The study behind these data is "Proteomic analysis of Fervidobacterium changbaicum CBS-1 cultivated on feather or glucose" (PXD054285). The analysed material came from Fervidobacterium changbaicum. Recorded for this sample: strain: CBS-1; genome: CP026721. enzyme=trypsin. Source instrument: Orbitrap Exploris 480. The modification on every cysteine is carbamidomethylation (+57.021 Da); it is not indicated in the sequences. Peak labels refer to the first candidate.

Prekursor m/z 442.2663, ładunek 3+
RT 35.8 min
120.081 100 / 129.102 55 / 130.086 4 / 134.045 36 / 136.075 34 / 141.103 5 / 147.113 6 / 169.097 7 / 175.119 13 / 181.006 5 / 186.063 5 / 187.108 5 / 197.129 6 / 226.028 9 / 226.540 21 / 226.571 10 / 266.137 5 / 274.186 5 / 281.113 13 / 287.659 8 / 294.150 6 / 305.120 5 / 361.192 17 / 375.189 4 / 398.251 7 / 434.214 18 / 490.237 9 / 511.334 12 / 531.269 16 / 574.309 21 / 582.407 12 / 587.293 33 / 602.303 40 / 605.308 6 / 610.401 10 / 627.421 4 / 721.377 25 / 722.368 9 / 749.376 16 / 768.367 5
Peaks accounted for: 175.119: y(1) +R; 490.237: y(3) +WE; 587.293: y(4) +P; 294.150: y(4)++; 398.251: b(3) +RQL; 511.334: b(4) +I; 610.401: b(5) +V; 582.407: a(5)
Proposed peptides:
1. RQLIVKPWER: 90%
Mods: none
Calculated mass: 1323.7775 Da
From protein: Ribosome-recycling factor (frr, A0ABX5QU71)
Organism: Fervidobacterium changbaicum
Neutral mass: 1323.777 Da
Specificity: one end was not made by the enzyme
Order not shown by the fragments: R1-L3, W8-E9